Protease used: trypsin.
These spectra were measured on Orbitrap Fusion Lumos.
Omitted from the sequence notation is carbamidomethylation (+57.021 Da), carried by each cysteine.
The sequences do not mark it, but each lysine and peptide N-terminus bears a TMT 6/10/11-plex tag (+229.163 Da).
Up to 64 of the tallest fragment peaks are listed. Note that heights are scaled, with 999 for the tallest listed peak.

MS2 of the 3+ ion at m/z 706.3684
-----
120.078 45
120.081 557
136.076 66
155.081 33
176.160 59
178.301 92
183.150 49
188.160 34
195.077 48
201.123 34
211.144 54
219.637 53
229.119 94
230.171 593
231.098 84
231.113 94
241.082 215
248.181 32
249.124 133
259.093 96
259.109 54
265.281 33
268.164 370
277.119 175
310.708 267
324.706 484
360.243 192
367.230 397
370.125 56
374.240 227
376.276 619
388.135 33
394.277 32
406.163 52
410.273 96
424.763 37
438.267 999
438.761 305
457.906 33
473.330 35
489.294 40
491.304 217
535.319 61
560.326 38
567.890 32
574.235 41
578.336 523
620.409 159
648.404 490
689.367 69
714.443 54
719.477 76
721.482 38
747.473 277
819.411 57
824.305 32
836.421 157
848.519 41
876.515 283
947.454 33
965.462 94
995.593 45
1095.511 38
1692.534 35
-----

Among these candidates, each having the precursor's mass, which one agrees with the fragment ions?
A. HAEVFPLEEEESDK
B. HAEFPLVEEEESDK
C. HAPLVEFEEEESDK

HAPLVEFEEEESDK (C). How many b and y ions does each candidate match? 8 for A, 8 for B and 16 for C.

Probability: 0.99
Assignments: imm. F 120.081; int(PL-CO) 183.150; int(VE-CO) 201.123; int(PL) 211.144; b2++ 219.637; int(VE) 229.119; intact tag 230.171; int(EE-CO) 231.098; int(EE-H2O) 241.082; int(EF-CO) 249.124; int(EE) 259.093; int(EF-H2O) 259.109; b3++ 268.164; int(EF) 277.119; b4++ 324.706; b1 367.230; int(EEE-H2O) 370.125; b5++ 374.240; y1 376.276; int(EEE) 388.135; int(EFE) 406.163; a2 410.273; b2 438.267; b6++ 438.761; y2 491.304; b3 535.319; y3-H2O 560.326; y3 578.336; a4 620.409; b4 648.404; y4-H2O 689.367; a5 719.477; b5 747.473; y5 836.421; a6 848.519; b6 876.515; y6-H2O 947.454; y6 965.462